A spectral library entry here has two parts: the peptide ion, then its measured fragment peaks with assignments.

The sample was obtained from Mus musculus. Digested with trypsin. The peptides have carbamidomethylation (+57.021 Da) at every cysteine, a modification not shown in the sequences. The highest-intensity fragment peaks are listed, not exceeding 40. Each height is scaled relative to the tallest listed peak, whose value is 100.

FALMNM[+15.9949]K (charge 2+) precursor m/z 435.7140
(100.11, 7)  (102.06, 3)
(103.05, 2)  (110.07, 6)
(120.08, 100) [immonium F]  (127.09, 3)
(129.10, 15) [y1-H2O]  (130.09, 4) [y1-NH3]
(136.08, 8)  (143.12, 5)
(147.11, 9) [y1]  (155.08, 4)
(157.13, 4) [internal AL-CO]  (173.13, 2)
(175.12, 9)  (185.13, 3) [internal AL]
(191.12, 33) [a2]  (199.18, 4)
(217.14, 2)  (219.11, 17) [b2]
(230.15, 3) [y2-CH4SO]  (234.15, 3)
(244.17, 3)  (294.15, 6) [y2]
(327.17, 3)  (344.19, 5) [y3-CH4SO]
(359.18, 3) [internal LMN]  (391.16, 3) [y3-NH3]
(408.19, 8) [y3]  (458.21, 2)
(475.23, 8) [y4-CH4SO]  (539.23, 11) [y4]
(540.22, 11)  (588.32, 18) [y5-CH4SO]
(596.76, 6)  (602.31, 2)
(652.32, 15) [y5]  (659.35, 11) [y6-CH4SO]
(723.35, 9) [y6]  (743.44, 7)
ID confidence: very strong

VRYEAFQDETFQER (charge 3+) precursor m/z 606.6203
(101.07, 17) [immonium Q]  (102.06, 9) [immonium E]
(103.05, 4)  (110.07, 6)
(120.08, 100) [b2-NH3^2]  (129.10, 12)
(136.08, 14) [immonium Y]  (165.10, 5)
(175.12, 22) [y1]  (221.13, 4)
(227.07, 7) [internal DE-H2O]  (239.15, 9) [b2-NH3]
(244.09, 8) [internal QD]  (245.08, 6) [internal DE]
(256.18, 5) [b2]  (276.13, 7) [internal FQ]
(304.16, 9) [y2]  (369.70, 10)
(415.19, 6) [y3-NH3]  (432.22, 21) [y3]
(517.73, 6) [y8-H2O^2]  (520.29, 5) [a4]
(548.28, 28) [b4]  (579.29, 38) [y4]
(591.32, 12) [a5]  (619.32, 72) [b5]
(680.34, 46) [y5]  (738.39, 22) [a6]
(766.39, 46) [b6]  (783.41, 5)
(791.36, 11) [y6-H2O]  (809.38, 22) [y6]
(866.45, 5) [a7]  (894.45, 12) [b7]
(906.39, 7) [y7-H2O]  (924.40, 44) [y7]
(1009.47, 14) [b8]  (1017.42, 5)
(1035.44, 10) [y8-NH3]  (1052.46, 6) [y8]
ID confidence: very strong

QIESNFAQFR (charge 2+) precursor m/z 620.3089
(101.07, 19) [a1]  (102.06, 34) [immonium E]
(110.07, 48)  (119.08, 61)
(120.08, 68) [immonium F]  (129.07, 25)
(129.10, 82)  (130.09, 34)
(136.08, 37)  (147.11, 38)
(175.12, 59) [y1]  (180.10, 26)
(195.07, 22)  (196.14, 55)
(197.13, 60)  (212.10, 27)
(214.16, 50) [a2]  (224.14, 20) [b2-H2O]
(225.12, 21) [b2-NH3]  (230.11, 52)
(240.13, 24)  (258.14, 19)
(387.19, 24)  (450.25, 19) [y3]
(521.28, 49) [y4]  (603.32, 22)
(611.30, 76) [prec-H2O^2]  (668.35, 38) [y5]
(673.40, 18)  (681.44, 34)
(694.32, 26)  (695.32, 36)
(782.39, 25) [y6]  (816.43, 28)
(820.46, 23)  (869.43, 61) [y7]
(934.50, 19)  (998.47, 100) [y8]
(1060.48, 19)  (1071.56, 20)
ID confidence: very strong

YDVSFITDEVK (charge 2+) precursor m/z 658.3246
(110.07, 10)  (120.08, 42) [immonium F]
(129.10, 22) [y1-H2O]  (130.09, 9) [y1-NH3]
(136.08, 100) [immonium Y]  (147.11, 19) [y1]
(175.12, 15)  (185.09, 7)
(187.11, 10) [internal VS]  (207.11, 10) [internal SF-CO]
(215.14, 7) [internal IT]  (233.09, 20)
(233.16, 11) [internal FI-CO]  (235.11, 7) [internal SF]
(243.13, 7)  (244.16, 10)
(246.18, 10) [y2]  (249.16, 7)
(251.10, 33) [a2]  (260.20, 6)
(261.16, 11) [internal FI]  (279.10, 76) [b2]
(316.17, 6)  (346.12, 9) [internal TDE]
(357.21, 8) [y3-H2O]  (375.22, 9) [y3]
(378.16, 6) [b3]  (490.25, 10) [y4]
(555.33, 15)  (591.30, 29) [y5]
(693.41, 10)  (704.38, 29) [y6]
(717.40, 8)  (725.39, 10)
(824.45, 9)  (848.45, 7)
(851.45, 31) [y7]  (938.48, 58) [y8]
(1037.55, 25) [y9]  (1152.58, 15) [y10]
ID confidence: very strong